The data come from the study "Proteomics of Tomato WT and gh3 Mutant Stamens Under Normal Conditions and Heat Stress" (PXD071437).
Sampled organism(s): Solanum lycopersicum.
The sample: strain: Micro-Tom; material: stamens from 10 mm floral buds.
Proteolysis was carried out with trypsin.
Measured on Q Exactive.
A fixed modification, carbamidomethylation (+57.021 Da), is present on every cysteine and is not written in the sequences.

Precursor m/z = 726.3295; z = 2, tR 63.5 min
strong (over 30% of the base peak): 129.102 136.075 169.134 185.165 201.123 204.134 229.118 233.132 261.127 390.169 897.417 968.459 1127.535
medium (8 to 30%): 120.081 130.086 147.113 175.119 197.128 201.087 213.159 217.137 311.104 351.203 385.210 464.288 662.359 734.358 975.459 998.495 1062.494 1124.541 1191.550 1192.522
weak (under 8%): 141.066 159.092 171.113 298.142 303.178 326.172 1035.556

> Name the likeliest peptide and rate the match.
1) M(+15.99)LESSYNM(+15.99)LFGK (confidence 99%)

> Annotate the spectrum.
120.081 (F immonium), 129.102 (y1-18), 130.086 (y1-17), 136.075 (Y immonium), 147.113 (y1), 197.128 (b2-64), 204.134 (y2), 233.132 (a2), 261.127 (b2), 326.172 (b3-64), 351.203 (y3), 390.169 (b3), 464.288 (y4), 975.459 (y8), 998.495 (y9-64), 1062.494 (y9), 1127.535 (y10-64)

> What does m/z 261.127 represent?
m/z 261.127 is due to b2, that is, the first 2 residues (ML), charge 1+.